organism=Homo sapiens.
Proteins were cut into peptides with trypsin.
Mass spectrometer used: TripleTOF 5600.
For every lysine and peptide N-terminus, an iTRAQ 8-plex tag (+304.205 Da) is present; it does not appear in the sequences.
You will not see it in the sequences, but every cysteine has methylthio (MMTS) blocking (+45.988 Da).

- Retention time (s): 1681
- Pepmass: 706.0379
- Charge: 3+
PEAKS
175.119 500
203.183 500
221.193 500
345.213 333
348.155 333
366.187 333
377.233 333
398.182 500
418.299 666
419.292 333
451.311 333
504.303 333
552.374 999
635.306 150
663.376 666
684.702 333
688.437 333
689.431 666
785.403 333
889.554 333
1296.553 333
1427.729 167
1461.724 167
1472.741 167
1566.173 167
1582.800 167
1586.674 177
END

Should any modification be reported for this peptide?
Yes. To be listed: oxidation on M5 and oxidation on M8.

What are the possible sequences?
1. LESGM[Oxidation]QNM[Oxidation]SIHTK - almost certain

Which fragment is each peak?
- 451.311: y(1) +K
- 552.374: y(2) +T
- 689.431: y(3) +H
- 345.213: y(3)^2+
- 889.554: y(5) +SI
- 785.403: y(11)^2+
- 418.299: b(1) +L

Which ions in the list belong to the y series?
y1, y2, y3, y5 and y11.

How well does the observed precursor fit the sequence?
By calculation the m/z is 706.0377, which means an error of +0.2 ppm.

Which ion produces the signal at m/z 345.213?
The signal at m/z 345.213 corresponds to y(3)^2+, namely the last 3 residues (HTK), charge 2+.